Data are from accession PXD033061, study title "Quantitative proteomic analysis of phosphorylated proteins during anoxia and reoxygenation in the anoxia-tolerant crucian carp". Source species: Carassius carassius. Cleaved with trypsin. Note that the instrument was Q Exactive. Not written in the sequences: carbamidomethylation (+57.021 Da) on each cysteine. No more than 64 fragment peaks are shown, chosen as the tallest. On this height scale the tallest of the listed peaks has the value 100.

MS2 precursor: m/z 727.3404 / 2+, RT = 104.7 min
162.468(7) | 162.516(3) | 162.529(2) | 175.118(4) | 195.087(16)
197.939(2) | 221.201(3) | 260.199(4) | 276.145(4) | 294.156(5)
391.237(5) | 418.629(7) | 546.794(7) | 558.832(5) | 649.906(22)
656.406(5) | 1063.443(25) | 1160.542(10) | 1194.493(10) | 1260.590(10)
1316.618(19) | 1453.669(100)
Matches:
- HGVSGESFFDMLK (fairly high, 90%)
Mods: none | Elemental formula: C65H96N16O20S | Calculated mass: 1452.6708 Da | Mass error: -3.1 ppm | Explained intensity: 72% | Cleavages seen: 5 of 12 | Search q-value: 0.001 | Neutral mass: 1452.666 Da | Residues whose order the peaks leave open: S4-D10, L12-K13
What each peak is:
162.468(7) "n/a" | 162.516(3) "n/a" | 162.529(2) "n/a" | 175.118(4) "n/a" | 195.087(16) "b2"
197.939(2) "n/a" | 221.201(3) "n/a" | 260.199(4) "y2" | 276.145(4) "b3-H2O" | 294.156(5) "b3"
391.237(5) "y3" | 418.629(7) "n/a" | 546.794(7) "n/a" | 558.832(5) "n/a" | 649.906(22) "n/a"
656.406(5) "n/a" | 1063.443(25) "b10" | 1160.542(10) "y10" | 1194.493(10) "b11" | 1260.590(10) "n/a"
1316.618(19) "y12" | 1453.669(100) "parent"